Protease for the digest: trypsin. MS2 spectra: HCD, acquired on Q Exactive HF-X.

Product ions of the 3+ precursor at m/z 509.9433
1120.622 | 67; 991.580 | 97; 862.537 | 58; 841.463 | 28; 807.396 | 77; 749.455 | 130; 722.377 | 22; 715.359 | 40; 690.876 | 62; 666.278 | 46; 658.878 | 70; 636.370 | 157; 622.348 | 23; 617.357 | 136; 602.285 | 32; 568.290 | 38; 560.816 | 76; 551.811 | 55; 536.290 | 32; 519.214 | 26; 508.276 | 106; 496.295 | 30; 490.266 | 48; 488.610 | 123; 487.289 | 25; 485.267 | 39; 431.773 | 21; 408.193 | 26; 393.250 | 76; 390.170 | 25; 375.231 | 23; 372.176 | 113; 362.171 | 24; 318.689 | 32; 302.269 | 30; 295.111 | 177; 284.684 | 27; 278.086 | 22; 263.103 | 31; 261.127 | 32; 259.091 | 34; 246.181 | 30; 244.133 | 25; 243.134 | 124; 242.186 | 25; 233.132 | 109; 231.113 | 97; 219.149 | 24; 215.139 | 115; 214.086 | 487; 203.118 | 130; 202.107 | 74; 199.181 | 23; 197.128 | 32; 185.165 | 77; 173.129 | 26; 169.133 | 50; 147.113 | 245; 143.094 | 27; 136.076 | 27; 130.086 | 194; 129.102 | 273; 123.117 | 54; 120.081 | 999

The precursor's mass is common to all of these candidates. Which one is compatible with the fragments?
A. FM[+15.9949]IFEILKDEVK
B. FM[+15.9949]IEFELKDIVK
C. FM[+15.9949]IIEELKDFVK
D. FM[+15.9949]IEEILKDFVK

(D)

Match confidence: confident
Peak annotations:
- 120.08: immonium F
- 129.10: y1-H2O
- 130.09: y1-NH3
- 147.11: y1
- 197.13: y3^2
- 215.14: int IE-CO
- 231.11: b2-CH4SO
- 233.13: int M[+15.9949]I-CO
- 242.19: int LK
- 243.13: int IE
- 246.18: y2
- 259.09: int EE
- 261.13: int M[+15.9949]I
- 263.10: int DF
- 295.11: b2
- 318.69: y5^2
- 362.17: int DFV
- 372.18: int IEE
- 375.23: y6^2
- 390.17: int M[+15.9949]IE
- 393.25: y3
- 408.19: b3
- 431.77: y7^2
- 487.29: y8-H2O^2
- 488.61: precursor-CH4SO^3
- 490.27: y4-H2O
- 496.30: y8^2
- 508.28: y4
- 519.21: int M[+15.9949]IEE
- 551.81: y9-H2O^2
- 560.82: y9^2
- 568.29: b9^2
- 602.29: b5-CH4SO
- 617.36: y10^2
- 636.37: y5
- 658.88: y11-CH4SO^2
- 666.28: b5
- 690.88: y11^2
- 749.46: y6
- 862.54: y7
- 991.58: y8
- 1120.62: y9